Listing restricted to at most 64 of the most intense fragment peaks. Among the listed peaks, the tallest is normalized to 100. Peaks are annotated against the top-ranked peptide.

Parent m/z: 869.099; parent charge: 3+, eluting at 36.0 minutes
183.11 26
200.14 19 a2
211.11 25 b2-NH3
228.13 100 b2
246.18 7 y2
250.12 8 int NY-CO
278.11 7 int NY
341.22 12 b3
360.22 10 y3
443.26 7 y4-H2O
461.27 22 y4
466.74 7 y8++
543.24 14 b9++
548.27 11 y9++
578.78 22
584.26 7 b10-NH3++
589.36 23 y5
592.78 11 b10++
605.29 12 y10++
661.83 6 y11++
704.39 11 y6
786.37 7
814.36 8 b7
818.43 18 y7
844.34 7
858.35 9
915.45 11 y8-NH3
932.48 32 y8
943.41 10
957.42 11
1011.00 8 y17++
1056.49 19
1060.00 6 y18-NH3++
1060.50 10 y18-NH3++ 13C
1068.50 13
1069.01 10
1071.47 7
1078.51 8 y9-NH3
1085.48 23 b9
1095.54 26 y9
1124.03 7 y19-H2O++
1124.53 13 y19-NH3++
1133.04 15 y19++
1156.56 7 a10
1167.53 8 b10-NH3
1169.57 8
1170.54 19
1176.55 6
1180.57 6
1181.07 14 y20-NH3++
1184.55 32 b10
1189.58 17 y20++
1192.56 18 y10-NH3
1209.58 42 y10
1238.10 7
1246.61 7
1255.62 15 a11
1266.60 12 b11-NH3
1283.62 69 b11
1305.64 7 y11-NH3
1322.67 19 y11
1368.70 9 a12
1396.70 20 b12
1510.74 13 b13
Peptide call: LNLEDNDRDVVINYNNDKTNVK - confident, 99%
Mods: none; Formula: C109H177N33O41; Theoretical neutral mass: 2604.2780 Da; Share of listed intensity explained: 81%; Backbone bonds with an ion: 16 of 21; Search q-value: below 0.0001; Source protein: Uncharacterized protein (PHATRDRAFT_49286, B7GA37); Protein positions: 191-212; Protein's organism: Phaeodactylum tricornutum

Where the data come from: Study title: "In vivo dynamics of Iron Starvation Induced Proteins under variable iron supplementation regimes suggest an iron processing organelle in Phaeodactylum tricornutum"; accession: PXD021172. Material from Phaeodactylum tricornutum was analysed. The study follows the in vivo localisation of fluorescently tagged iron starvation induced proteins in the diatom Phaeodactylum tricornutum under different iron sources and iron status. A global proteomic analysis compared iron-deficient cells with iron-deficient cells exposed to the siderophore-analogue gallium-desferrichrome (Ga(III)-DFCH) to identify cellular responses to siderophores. Digested with trypsin. The peptides were measured on Q Exactive Plus.